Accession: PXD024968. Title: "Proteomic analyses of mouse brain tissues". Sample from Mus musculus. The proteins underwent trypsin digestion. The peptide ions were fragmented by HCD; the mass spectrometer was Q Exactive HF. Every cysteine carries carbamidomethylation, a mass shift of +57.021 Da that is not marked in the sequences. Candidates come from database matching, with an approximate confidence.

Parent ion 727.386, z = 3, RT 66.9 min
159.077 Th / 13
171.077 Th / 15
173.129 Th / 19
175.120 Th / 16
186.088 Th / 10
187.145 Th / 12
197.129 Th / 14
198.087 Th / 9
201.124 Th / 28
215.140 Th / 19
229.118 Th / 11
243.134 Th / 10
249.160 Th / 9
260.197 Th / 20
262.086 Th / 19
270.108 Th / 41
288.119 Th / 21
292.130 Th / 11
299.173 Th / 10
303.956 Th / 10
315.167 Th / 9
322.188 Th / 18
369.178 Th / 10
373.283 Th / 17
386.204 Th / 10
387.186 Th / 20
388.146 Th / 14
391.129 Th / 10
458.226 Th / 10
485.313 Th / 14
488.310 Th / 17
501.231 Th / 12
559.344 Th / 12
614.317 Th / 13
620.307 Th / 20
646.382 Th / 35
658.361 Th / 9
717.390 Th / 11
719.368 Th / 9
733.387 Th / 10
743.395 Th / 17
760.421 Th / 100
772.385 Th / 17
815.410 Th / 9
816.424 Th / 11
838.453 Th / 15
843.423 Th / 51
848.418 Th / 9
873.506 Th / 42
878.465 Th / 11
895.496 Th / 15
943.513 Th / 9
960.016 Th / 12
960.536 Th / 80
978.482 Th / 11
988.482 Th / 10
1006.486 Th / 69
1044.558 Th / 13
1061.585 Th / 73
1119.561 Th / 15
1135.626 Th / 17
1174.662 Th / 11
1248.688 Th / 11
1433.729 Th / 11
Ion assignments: 760.421: y(7), 960.536: y(9), 1061.585: y(10), 1006.486: b(10), 843.423: b(9), 873.506: y(8), 270.108: b(3)-H2O, 646.382: y(6), 201.124: int SL, 288.119: b(3), 260.197: y(2), 387.186: b(4), 215.140: int LT, 173.129: int SL-CO, 772.385: b(8), 488.310: y(4), 743.395: y(7)-NH3, 373.283: y(3), 1119.561: b(11), 197.129: int LT-H2O, 388.146: int NSAD, 159.077: b(2), 1044.558: y(10)-NH3, 187.145: y(3)(2+), 559.344: y(5), 1174.662: y(11), 229.118: int EV, 458.226: b(5), 386.204: int ADKA, 988.482: b(10)-H2O, 369.178: b(4)-H2O, 315.167: int ADK, 943.513: y(9)-NH3
Putative peptide: GTEVADKAAYLTSLNSADLLK
Match confidence: 0.99
Runners-up: none
Share of listed intensity explained: 70%; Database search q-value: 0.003; Organism: Mus musculus; Measured neutral mass: 2179.136 Da